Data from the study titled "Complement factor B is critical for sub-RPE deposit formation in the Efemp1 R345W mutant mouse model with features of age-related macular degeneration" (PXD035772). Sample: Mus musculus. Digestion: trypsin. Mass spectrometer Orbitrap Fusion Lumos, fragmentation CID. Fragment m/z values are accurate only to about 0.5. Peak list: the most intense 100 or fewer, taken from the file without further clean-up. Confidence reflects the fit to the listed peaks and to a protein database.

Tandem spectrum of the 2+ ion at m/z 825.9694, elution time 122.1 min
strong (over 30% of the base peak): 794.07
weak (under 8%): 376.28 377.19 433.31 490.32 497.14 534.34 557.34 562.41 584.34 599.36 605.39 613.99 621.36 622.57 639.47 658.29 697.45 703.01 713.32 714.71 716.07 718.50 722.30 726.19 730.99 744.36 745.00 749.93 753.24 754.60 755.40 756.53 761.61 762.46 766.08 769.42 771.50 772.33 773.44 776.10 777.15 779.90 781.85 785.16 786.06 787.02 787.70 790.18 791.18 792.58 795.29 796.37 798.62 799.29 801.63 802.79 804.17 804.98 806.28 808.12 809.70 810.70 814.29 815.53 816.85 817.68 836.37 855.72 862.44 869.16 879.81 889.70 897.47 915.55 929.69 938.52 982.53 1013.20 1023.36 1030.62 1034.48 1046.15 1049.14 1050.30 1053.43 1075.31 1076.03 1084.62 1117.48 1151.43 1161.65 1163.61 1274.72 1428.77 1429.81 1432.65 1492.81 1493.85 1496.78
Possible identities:
1) [TMT6plex]-M[Oxidation]IMTNPIATGK[TMT6plex]	0.90
PTMs: a TMT 6/10/11-plex tag on the N-terminus, oxidation on M1 and a TMT 6/10/11-plex tag on K11
Theoretical neutral mass: 1649.9250 Da
Matched intensity: 6%
Cleavages seen: 3 of 10
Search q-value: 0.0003
Source protein: LIM and cysteine-rich domains protein 1 (Lmcd1, Q8VEE1)
Position in protein: 99-109
Organism: Mus musculus
Order not fixed by the main ion series: M1-I2, T4-N5, P6-K11
Labelled peaks:
815.53: y6
798.62: y6-NH3
1161.65: y9
816.85: p-H2O²⁺
1030.62: y8